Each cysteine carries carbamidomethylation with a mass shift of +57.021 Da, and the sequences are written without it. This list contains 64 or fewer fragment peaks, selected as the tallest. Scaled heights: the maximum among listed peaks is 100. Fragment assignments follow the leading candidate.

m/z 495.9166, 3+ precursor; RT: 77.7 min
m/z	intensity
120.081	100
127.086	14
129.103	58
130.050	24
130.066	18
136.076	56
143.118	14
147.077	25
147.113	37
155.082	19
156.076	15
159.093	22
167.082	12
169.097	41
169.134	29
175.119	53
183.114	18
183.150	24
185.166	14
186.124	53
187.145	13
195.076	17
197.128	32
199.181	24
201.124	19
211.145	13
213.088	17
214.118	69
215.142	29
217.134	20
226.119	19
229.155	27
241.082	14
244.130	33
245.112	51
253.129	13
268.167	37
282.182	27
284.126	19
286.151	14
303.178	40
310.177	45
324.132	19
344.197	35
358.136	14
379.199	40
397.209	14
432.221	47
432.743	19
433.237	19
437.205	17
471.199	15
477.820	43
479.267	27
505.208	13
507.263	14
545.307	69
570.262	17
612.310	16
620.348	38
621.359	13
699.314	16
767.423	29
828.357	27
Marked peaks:
y1 +R 175.119
y2 +Q 303.178
y3 +E 432.221
y4 +L 545.307
b3 +ADH 324.132
b4 +F 471.199
b5 +V 570.262
b6 +E 699.314
b7 +E 828.357
y2-NH3 286.151
imm(F) 120.081
Top hit: ADHFVEEILEQR
Estimated probability: 99%
Alternatives: -
Chemical formula: C65H100N18O22
Error: +1.4 ppm
Cleavages seen: 9 of 11
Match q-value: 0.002
Precursor neutral mass: 1484.728 Da
Stretches of unproven order: A1-H3

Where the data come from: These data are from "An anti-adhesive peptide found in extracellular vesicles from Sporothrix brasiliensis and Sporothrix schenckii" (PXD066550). The sample was prepared from Sporothrix sp. Extracellular vesicles were isolated from two sporotrichosis agents, Sporothrix brasiliensis and Sporothrix schenckii, grown on solid medium, and their protein cargo was characterised by label-free proteomics to find shared and species-specific components. Three biological replicates per species were run, mostly in technical duplicate. Peptides were produced with trypsin as the protease. Instrument used: Orbitrap Exploris 480. Fragmentation used: HCD.